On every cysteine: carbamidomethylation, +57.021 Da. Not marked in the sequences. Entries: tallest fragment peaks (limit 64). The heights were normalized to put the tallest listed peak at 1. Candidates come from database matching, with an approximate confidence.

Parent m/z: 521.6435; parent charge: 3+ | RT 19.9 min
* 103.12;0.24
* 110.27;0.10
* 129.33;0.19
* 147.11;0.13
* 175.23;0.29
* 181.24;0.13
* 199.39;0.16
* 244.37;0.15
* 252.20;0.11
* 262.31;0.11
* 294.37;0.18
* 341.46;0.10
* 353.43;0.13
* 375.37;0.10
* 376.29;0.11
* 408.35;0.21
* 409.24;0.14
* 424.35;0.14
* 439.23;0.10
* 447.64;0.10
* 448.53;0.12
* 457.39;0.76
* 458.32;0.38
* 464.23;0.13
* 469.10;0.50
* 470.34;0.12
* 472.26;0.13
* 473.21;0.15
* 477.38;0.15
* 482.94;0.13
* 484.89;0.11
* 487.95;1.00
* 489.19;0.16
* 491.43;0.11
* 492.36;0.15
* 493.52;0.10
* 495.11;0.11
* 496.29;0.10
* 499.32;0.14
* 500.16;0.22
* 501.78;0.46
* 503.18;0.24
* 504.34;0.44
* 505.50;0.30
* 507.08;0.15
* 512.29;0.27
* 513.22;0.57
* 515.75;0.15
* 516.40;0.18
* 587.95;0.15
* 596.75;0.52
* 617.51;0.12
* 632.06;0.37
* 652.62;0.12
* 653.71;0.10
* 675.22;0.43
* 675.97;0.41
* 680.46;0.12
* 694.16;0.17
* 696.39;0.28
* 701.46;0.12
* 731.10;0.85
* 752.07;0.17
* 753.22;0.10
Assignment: EKLLYGLASVKDVK 0.55 / KLKEVFSMAGVVVR 0.05
More than one peptide fits the precursor and some of the fragments.
Measured neutral mass: 1561.909 Da
Ion assignments, assuming the first: y1 = 147.11, y6 = 675.22, y11 2+ = 596.75, precursor-H2O 3+ = 515.75

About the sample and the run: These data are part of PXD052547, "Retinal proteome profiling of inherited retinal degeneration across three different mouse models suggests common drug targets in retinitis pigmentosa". This sample is of Mus musculus origin. Proteins were digested with trypsin. These are HCD spectra acquired on Orbitrap Fusion Lumos. MS2 resolution: low (0.5 m/z tolerance).